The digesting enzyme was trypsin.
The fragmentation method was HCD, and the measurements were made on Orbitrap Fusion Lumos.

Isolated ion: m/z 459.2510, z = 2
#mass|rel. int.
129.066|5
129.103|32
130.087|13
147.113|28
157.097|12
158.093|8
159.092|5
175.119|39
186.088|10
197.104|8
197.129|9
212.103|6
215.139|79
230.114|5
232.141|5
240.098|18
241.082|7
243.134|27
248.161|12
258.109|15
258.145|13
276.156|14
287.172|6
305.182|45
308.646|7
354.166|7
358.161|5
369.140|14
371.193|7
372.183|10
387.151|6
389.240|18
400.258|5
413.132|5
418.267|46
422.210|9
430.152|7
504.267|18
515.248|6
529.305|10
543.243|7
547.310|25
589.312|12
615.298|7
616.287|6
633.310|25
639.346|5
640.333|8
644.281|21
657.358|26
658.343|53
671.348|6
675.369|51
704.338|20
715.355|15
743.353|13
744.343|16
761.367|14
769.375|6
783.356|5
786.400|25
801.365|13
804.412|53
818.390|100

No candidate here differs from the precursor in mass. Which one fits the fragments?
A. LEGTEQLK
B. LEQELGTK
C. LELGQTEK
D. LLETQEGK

(B)
b and y ion matches: 4 for A, 9 for B, 5 for C and 2 for D.

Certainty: 99%
Marked peaks:
y1-H2O 129.103
y1-NH3 130.087
y1 147.113
a2 215.139
int. EQ-CO 230.114
int. EQ-H2O 240.098
b2 243.134
y2 248.161
int. EQ 258.109
y3-H2O 287.172
y3 305.182
b3-NH3 354.166
int. EQE-H2O 369.140
b3 371.193
int. EQE 387.151
y4-H2O 400.258
y4 418.267
y5-H2O 529.305
y5 547.310
y6-H2O 657.358
y6-NH3 658.343
y6 675.369
y7-H2O 786.400
y7 804.412
Probable co-eluting peptide: VGQEDLEK (2+), giving b2 157.097, y2 276.156, y3 389.240, y4 504.267, y5 633.310, y6 761.367, y7 818.390